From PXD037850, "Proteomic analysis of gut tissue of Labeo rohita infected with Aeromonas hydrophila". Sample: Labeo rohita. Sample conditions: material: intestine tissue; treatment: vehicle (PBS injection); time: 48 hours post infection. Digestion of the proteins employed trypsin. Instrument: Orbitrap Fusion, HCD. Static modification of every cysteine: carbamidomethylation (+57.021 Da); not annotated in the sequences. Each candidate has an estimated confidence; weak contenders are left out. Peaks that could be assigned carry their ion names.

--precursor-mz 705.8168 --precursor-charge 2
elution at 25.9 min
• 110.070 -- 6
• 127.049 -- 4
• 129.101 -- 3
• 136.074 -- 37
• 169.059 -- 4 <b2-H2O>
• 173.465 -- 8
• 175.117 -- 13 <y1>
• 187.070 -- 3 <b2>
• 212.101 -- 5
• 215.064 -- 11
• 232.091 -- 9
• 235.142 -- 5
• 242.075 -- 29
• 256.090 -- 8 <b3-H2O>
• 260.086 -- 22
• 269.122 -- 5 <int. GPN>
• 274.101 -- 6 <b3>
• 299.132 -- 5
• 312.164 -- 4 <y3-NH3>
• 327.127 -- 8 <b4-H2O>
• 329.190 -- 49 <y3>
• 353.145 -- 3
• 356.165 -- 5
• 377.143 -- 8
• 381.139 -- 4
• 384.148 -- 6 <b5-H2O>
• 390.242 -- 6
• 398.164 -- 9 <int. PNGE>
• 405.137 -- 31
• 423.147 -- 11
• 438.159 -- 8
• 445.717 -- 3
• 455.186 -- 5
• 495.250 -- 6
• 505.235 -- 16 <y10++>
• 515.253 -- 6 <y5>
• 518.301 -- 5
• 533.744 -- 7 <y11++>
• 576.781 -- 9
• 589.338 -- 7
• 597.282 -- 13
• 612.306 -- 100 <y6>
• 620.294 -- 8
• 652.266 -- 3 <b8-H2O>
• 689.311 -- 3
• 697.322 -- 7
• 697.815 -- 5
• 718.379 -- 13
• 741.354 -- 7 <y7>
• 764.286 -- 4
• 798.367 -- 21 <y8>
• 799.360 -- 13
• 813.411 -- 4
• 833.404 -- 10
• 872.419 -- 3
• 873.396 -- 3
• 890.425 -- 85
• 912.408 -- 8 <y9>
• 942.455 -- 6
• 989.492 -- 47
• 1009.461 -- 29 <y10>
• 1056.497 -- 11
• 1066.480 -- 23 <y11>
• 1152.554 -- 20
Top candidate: EGSAGPNGEPGEPGR
Confidence in the match: confident
Mods: none
Precursor error: +1.4 ppm
Matched intensity: 40%
Bond coverage: 11 of 14
Protein: Tryptophan 2,3-dioxygenase (TDO2, A0A498NRY6)
Precursor neutral mass: 1409.619 Da
Stretches of unproven order: E1-G2, G11-E12, P13-G14